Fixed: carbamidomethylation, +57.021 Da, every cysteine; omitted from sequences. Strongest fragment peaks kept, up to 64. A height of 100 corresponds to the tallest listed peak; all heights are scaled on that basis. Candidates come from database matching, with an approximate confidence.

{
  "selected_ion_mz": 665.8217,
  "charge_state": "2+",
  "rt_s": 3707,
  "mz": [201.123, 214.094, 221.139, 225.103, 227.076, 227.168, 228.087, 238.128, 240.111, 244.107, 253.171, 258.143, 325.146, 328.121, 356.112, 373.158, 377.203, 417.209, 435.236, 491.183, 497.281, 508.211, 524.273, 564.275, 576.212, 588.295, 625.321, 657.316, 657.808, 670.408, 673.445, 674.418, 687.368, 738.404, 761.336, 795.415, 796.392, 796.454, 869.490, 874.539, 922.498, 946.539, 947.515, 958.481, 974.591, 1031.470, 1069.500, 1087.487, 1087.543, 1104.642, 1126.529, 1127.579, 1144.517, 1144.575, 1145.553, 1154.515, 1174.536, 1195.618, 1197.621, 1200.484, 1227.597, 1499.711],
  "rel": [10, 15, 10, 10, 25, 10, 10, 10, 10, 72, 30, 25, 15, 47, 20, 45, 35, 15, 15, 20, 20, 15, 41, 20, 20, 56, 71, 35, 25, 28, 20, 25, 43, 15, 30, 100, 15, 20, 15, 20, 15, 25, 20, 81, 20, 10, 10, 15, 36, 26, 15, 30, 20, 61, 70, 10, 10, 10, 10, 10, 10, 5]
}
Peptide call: WGEYGLTFTEK - confident, 99%
Mods: none
Precursor error: +3.6 ppm
Explained intensity: 38%
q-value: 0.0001
Measured neutral mass: 1329.629 Da
Assignments: y3 at 377.203; y4 at 524.273; y5 at 625.321; y6 at 738.404; y7 at 795.415; y8 at 958.481; y9 at 1087.543; y10 at 1144.575; b2 at 244.107; y2-18 at 258.143; y9-18 at 1069.500; y10-18 at 1126.529; y10-17^2 at 564.275; precursor-17^2 at 657.316

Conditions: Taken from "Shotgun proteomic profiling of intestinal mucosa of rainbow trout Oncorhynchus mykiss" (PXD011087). Sample from Oncorhynchus mykiss. Recorded for this sample: material: posterior intestinal mucosa; treatment: mock exposure (sterile tryptic soya broth); time: 3 days post exposure; extract: FASP tryptic digest. The proteins were cleaved with trypsin. Run on TripleTOF 5600.